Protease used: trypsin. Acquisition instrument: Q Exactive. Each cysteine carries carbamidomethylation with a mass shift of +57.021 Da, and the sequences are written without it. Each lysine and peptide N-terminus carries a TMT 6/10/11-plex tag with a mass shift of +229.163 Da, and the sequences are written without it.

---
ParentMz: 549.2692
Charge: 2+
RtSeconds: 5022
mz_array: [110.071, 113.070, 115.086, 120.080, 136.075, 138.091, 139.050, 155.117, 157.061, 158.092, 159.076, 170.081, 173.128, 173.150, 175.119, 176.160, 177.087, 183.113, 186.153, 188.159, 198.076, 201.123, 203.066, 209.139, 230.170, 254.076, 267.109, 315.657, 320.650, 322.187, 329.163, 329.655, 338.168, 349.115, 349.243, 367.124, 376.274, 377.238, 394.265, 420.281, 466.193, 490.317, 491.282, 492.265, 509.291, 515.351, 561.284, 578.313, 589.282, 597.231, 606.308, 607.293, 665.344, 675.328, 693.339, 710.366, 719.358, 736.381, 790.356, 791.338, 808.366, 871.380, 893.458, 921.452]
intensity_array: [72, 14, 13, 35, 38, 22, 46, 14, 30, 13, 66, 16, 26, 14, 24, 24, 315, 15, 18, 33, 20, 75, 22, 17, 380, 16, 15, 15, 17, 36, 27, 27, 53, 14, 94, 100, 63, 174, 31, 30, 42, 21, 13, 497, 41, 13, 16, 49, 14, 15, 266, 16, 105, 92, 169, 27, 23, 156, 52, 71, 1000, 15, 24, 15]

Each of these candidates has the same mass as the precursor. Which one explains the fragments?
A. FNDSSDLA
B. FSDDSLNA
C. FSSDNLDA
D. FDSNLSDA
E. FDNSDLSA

Choose E, FDNSDLSA. Matched b and y ions per candidate: 4 for A, 1 for B, 2 for C, 4 for D and 7 for E.

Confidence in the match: 99%
Marked peaks: 120.080 = imm. F; 159.076 = y2-18; 173.128 = internal LS-28; 177.087 = y2; 183.113 = internal LS-18; 201.123 = internal LS; 203.066 = internal SD; 230.170 = cleaved tag; 349.243 = a1; 377.238 = b1; 492.265 = b2; 578.313 = a3; 589.282 = b3-17; 606.308 = b3; 665.344 = a4; 675.328 = b4-18; 693.339 = b4; 790.356 = b5-18; 791.338 = b5-17; 808.366 = b5; 893.458 = a6; 921.452 = b6